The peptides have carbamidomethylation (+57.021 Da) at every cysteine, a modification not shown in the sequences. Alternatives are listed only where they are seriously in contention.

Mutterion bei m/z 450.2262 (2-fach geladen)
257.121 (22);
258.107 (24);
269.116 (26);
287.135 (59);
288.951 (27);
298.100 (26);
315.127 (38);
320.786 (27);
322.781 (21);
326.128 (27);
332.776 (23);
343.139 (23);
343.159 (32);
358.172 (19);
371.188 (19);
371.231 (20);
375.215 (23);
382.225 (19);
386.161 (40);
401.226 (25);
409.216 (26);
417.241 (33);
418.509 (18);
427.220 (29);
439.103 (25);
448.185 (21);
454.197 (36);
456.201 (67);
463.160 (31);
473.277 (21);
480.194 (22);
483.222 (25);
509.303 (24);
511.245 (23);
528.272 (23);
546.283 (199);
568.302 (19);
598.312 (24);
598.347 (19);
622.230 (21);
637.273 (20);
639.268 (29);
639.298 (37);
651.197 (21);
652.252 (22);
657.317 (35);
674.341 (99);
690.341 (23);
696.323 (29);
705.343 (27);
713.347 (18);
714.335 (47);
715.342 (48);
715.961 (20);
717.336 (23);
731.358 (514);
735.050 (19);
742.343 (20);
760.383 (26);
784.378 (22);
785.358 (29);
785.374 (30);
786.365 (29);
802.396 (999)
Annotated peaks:
* 802.396 = y7
* 731.358 = y6
* 546.283 = y4
* 674.341 = y5
* 287.135 = y2-NH3
* 714.335 = y6-NH3
* 386.161 = internal-AGQE
* 315.127 = internal-GQE
* 657.317 = y5-NH3
* 417.241 = y3
* 785.374 = y7-NH3
* 258.107 = internal-QE
* 528.272 = y4-H2O
* 784.378 = y7-H2O
* 257.121 = internal-AGQ
* 371.188 = internal-QEI
* 713.347 = y6-H2O
Peptide call: PAGQEIER
Match confidence: 0.99
Calculated mass: 898.4508 Da
Precursor error: -14.4 ppm
Explained intensity: 65%
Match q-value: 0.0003
Peptide ends: one end was not made by the enzyme

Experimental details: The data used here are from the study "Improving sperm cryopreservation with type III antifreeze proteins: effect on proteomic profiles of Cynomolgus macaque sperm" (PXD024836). Experimental condition: organism: Macaca fascicularis; material: sperm. The proteins were cleaved with trypsin. Spectrometer: timsTOF Pro.